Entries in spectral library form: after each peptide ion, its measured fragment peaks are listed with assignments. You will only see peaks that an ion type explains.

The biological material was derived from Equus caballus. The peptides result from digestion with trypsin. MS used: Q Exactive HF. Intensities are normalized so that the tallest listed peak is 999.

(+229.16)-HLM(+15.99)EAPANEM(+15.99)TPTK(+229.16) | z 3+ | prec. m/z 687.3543
141.102 | 57 = internal AP-CO
169.097 | 81 = internal AP
230.170 | 220 = cleaved tag
244.093 | 58 = internal NE
283.140 | 149 = internal PAN
287.691 | 173 = y3²⁺
314.177 | 135 = b3²⁺
339.234 | 53 = a1
367.228 | 207 = b1
376.275 | 288 = y1
378.699 | 236 = b4²⁺
405.212 | 43 = b5-H2O²⁺
412.182 | 95 = internal PANE
414.217 | 267 = b5²⁺
462.743 | 52 = b6²⁺
477.323 | 271 = y2
480.312 | 183 = b2
563.349 | 46 = b3-CH4SO
574.375 | 999 = y3
619.805 | 89 = b9²⁺
627.348 | 71 = b3
675.423 | 218 = y4
692.392 | 130 = b4-CH4SO
728.396 | 48 = a4
756.390 | 201 = b4
758.460 | 68 = y5-CH4SO
763.429 | 205 = b5-CH4SO
799.432 | 65 = a5
827.427 | 440 = b5
931.519 | 41 = b7-CH4SO
995.517 | 55 = b7
1045.562 | 47 = b8-CH4SO
1109.559 | 40 = b8
Reliability: high, 99%

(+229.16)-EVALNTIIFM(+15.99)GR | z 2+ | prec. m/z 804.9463
120.081 | 74 = imm. F
158.092 | 50 = y1-NH3
175.119 | 167 = y1
230.170 | 438 = cleaved tag
232.140 | 54 = y2
331.217 | 96 = a1
359.212 | 226 = b1
430.285 | 54 = a2
458.281 | 122 = b2
529.318 | 143 = b3
642.402 | 99 = b4
756.445 | 75 = b5
772.953 | 999 = prec-CH4SO²⁺
857.492 | 150 = b6
903.504 | 62 = y8-CH4SO
952.563 | 49 = b7-H2O
970.577 | 119 = b7
1016.587 | 61 = y9-CH4SO
1083.661 | 80 = b8
1087.626 | 106 = y10-CH4SO
1186.695 | 106 = y11-CH4SO
Reliability: high, 99%

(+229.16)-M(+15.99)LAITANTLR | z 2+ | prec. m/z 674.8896
158.092 | 40 = y1-NH3
175.119 | 177 = y1
230.170 | 223 = cleaved tag
271.176 | 24 = y2-NH3
288.203 | 21 = y2
372.223 | 20 = y3-NH3
377.205 | 25 = b1
426.291 | 36 = b2-CH4SO
497.328 | 66 = b3-CH4SO
561.326 | 22 = b3
574.330 | 26 = y5
610.412 | 60 = b4-CH4SO
642.895 | 999 = prec-CH4SO²⁺
711.459 | 37 = b5-CH4SO
782.497 | 28 = b6-CH4SO
788.461 | 39 = y7
859.498 | 82 = y8
896.541 | 33 = b7-CH4SO
972.583 | 79 = y9
997.587 | 28 = b8-CH4SO
Reliability: high, 99%

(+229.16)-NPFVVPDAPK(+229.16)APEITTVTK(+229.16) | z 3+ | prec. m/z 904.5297
230.170 | 999 = cleaved tag
245.128 | 166 = internal PF
316.218 | 211 = a1
344.197 | 224 = internal PFV
344.213 | 903 = b1
376.275 | 229 = y1
441.266 | 74 = b2
477.323 | 233 = y2
526.354 | 99 = internal APK(+229.16)
560.338 | 84 = a3
576.391 | 79 = y3
588.334 | 271 = b3
597.391 | 76 = internal APK(+229.16)A
659.406 | 121 = a4
677.439 | 87 = y4
687.402 | 521 = b4
738.434 | 75 = internal PDAPK(+229.16)
762.452 | 149 = b10²⁺
778.487 | 161 = y5
786.470 | 512 = b5
797.971 | 148 = b11²⁺
809.471 | 110 = internal PDAPK(+229.16)A
822.010 | 291 = y11²⁺
857.528 | 511 = y12²⁺
891.571 | 86 = y6
963.568 | 385 = y14²⁺
998.550 | 243 = b7
1013.103 | 112 = y15²⁺
1069.586 | 69 = b8
1117.666 | 390 = y8
1184.697 | 92 = y18²⁺
1188.703 | 126 = y9
1926.135 | 80 = y14
Reliability: high, 99%

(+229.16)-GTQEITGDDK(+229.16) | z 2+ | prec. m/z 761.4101
230.170 | 999 = cleaved tag
287.191 | 142 = b1
360.244 | 88 = a2
376.275 | 945 = y1
388.239 | 161 = b2
488.303 | 99 = a3
491.302 | 495 = y2
516.297 | 197 = b3
606.326 | 64 = y3
617.345 | 162 = a4
645.340 | 591 = b4
663.350 | 175 = y4
730.430 | 85 = a5
752.404 | 143 = prec-H2O²⁺
758.425 | 254 = b5
764.398 | 329 = y5
859.473 | 129 = b6
877.481 | 193 = y6
1006.525 | 72 = y7
1031.521 | 245 = b8
1146.546 | 275 = b9
Reliability: high, 99%